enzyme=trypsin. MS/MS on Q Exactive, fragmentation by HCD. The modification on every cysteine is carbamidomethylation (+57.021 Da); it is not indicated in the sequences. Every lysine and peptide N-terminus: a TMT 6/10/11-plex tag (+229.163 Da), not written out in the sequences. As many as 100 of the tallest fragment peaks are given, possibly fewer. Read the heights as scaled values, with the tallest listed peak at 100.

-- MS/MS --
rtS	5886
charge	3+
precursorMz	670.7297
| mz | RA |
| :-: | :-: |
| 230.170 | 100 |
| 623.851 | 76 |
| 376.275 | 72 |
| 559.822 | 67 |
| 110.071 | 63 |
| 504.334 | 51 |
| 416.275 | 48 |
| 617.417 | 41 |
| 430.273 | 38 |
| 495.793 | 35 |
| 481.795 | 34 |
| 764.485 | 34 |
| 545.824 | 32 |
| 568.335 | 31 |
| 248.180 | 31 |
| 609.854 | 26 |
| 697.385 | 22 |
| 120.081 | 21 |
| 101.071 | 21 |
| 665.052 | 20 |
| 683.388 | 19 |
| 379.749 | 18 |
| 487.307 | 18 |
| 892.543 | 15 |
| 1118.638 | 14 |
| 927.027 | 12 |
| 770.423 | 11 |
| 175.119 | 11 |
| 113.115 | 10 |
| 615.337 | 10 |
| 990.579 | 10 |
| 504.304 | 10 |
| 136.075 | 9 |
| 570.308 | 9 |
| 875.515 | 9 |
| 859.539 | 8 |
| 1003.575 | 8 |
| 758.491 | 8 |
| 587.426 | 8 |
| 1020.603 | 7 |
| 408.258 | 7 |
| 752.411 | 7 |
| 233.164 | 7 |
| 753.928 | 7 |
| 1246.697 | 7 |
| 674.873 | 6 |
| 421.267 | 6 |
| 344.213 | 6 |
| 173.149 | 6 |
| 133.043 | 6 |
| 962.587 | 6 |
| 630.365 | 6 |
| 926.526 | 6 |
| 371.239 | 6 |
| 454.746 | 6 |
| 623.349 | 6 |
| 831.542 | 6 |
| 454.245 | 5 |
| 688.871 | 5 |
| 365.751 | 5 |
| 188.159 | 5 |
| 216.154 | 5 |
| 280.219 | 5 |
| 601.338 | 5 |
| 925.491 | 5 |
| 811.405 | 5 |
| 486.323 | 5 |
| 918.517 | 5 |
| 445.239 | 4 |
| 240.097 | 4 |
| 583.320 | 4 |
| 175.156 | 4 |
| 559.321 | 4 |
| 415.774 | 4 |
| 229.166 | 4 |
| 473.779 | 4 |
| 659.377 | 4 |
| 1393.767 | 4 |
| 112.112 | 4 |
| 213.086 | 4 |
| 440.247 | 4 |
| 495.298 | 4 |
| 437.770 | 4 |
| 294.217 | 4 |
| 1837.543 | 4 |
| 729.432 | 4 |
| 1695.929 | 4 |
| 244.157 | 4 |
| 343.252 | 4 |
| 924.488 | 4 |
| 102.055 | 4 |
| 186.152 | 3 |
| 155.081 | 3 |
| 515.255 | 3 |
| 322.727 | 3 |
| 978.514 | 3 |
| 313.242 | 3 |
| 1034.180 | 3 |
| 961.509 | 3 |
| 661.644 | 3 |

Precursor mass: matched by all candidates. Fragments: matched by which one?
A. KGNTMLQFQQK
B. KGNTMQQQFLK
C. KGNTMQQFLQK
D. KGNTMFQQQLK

Option C: KGNTMQQFLQK.

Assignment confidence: 0.99
Peaks accounted for:
101.071 imm(Q)
120.081 imm(F)
230.170 tag ion
244.157 y2-NH3^2
294.217 b1^2
322.727 b2^2
371.239 b3-NH3^2
376.275 y1
379.749 b3^2
421.267 b4-H2O^2
430.273 b4^2
486.323 y2-H2O
487.307 y2-NH3
495.793 b5^2
504.334 y2
559.822 b6^2
587.426 b1
615.337 b7-NH3^2
617.417 y3
623.851 b7^2
665.052 p-NH3^3
688.871 b8-NH3^2
697.385 b8^2
753.928 b9^2
758.491 b3
764.485 y4
831.542 a4
859.539 b4
875.515 y5-NH3
892.543 y5
962.587 a5
990.579 b5
1003.575 y6-NH3
1020.603 y6
1118.638 b6
1246.697 b7
1393.767 b8